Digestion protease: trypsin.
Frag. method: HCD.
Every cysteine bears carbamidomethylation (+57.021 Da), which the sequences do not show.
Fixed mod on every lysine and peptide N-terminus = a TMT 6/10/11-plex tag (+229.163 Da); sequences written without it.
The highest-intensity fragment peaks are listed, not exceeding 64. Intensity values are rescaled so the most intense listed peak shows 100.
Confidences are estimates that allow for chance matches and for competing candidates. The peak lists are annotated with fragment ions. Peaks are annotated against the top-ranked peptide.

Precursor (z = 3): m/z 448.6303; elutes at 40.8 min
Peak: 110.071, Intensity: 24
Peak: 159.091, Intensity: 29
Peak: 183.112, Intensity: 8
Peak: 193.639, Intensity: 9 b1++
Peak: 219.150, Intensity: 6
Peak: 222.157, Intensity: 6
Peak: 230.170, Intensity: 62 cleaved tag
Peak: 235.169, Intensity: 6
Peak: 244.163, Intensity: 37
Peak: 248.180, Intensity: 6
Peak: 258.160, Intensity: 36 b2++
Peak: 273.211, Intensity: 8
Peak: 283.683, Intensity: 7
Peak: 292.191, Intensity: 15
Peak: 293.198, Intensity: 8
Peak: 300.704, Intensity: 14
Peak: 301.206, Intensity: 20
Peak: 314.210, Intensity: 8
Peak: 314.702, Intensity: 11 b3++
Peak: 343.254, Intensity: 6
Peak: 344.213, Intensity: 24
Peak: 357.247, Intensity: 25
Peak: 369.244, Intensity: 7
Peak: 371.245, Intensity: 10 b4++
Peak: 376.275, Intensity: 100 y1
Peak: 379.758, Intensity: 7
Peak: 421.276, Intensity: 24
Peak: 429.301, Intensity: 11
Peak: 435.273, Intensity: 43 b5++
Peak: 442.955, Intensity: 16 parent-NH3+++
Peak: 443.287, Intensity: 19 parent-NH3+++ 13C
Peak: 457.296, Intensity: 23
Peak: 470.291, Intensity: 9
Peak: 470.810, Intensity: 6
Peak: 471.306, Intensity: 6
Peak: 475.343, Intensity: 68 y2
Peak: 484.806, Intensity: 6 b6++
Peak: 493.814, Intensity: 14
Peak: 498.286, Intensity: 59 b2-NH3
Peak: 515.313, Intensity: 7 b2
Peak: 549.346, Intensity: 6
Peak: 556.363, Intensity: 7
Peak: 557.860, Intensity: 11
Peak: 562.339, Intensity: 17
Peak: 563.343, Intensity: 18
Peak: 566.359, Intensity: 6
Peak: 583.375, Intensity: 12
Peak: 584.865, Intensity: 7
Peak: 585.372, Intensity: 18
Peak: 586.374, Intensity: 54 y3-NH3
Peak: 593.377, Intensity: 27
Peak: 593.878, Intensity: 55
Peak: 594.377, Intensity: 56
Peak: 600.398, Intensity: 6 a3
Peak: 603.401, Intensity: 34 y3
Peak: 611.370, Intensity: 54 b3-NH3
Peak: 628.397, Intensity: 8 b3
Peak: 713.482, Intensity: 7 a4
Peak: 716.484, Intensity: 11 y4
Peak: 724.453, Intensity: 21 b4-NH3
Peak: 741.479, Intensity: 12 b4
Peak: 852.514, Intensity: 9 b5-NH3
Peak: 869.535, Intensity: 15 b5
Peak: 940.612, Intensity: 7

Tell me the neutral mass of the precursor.
Evaluating 3 × (m/z − 1.00728) gives 1342.869 Da.

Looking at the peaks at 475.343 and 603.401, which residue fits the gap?
The gap equals 128.058 and corresponds to glutamine (Q), which has a residue mass of 128.059.

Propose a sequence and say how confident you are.
REILQVK
Reliability: 0.99
Also possible: nothing close